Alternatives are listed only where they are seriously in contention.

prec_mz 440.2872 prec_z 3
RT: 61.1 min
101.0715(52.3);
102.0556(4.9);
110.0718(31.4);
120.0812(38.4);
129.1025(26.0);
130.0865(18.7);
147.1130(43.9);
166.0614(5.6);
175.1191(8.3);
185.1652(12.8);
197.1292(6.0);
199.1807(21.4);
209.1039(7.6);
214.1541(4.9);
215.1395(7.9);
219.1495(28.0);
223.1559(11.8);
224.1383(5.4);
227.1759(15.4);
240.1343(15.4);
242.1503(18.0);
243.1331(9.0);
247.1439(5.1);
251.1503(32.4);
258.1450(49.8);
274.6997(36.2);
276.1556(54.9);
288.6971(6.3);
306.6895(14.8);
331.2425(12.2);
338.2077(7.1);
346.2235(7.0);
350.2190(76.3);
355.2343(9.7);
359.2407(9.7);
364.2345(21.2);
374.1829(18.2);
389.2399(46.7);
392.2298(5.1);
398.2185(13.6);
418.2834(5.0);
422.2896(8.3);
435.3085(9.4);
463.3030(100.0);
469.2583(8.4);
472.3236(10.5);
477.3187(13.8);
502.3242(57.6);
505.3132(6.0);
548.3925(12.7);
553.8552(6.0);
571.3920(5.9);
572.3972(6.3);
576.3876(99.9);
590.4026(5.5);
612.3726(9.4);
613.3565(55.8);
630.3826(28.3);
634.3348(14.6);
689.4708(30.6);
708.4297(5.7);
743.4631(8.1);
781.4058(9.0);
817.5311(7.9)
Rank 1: VIHILIQLIEK (prob. 99%)
Mods: none; Elemental formula: C63H111N15O15; Error: +1.0 ppm; Explained intensity: 77%; Taxon: Photorhabdus laumondii; Precursor neutral mass: 1317.840 Da
Labelled peaks:
101.0715(52.3) <imm Q>;
102.0556(4.9) <imm E>;
110.0718(31.4) <imm H>;
120.0812(38.4) <n/a>;
129.1025(26.0) <y1-H2O>;
130.0865(18.7) <y1-NH3>;
147.1130(43.9) <y1>;
166.0614(5.6) <n/a>;
175.1191(8.3) <n/a>;
185.1652(12.8) <a2>;
197.1292(6.0) <n/a>;
199.1807(21.4) <internal IL-CO>;
209.1039(7.6) <n/a>;
214.1541(4.9) <internal IQ-CO>;
215.1395(7.9) <internal IE-CO>;
219.1495(28.0) <n/a>;
223.1559(11.8) <internal IH-CO>;
224.1383(5.4) <n/a>;
227.1759(15.4) <internal IL>;
240.1343(15.4) <n/a>;
242.1503(18.0) <internal IQ>;
243.1331(9.0) <internal IE>;
247.1439(5.1) <n/a>;
251.1503(32.4) <internal IH>;
258.1450(49.8) <y2-H2O>;
274.6997(36.2) <n/a>;
276.1556(54.9) <y2>;
288.6971(6.3) <b5^2>;
306.6895(14.8) <y5-H2O^2>;
331.2425(12.2) <n/a>;
338.2077(7.1) <n/a>;
346.2235(7.0) <n/a>;
350.2190(76.3) <b3>;
355.2343(9.7) <internal LIQ>;
359.2407(9.7) <n/a>;
364.2345(21.2) <internal IHI>;
374.1829(18.2) <n/a>;
389.2399(46.7) <y3>;
392.2298(5.1) <n/a>;
398.2185(13.6) <n/a>;
418.2834(5.0) <n/a>;
422.2896(8.3) <n/a>;
435.3085(9.4) <a4>;
463.3030(100.0) <b4>;
469.2583(8.4) <n/a>;
472.3236(10.5) <n/a>;
477.3187(13.8) <internal IHIL>;
502.3242(57.6) <y4>;
505.3132(6.0) <n/a>;
548.3925(12.7) <a5>;
553.8552(6.0) <y9^2>;
571.3920(5.9) <n/a>;
572.3972(6.3) <n/a>;
576.3876(99.9) <b5>;
590.4026(5.5) <n/a>;
612.3726(9.4) <y5-H2O>;
613.3565(55.8) <y5-NH3>;
630.3826(28.3) <y5>;
634.3348(14.6) <n/a>;
689.4708(30.6) <b6>;
708.4297(5.7) <n/a>;
743.4631(8.1) <y6>;
781.4058(9.0) <n/a>;
817.5311(7.9) <b7>

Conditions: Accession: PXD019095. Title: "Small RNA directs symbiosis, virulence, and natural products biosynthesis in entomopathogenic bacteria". The specimen is from Photorhabdus laumondii. Proteins were subjected to digestion with trypsin. The instrument in this experiment was Q Exactive.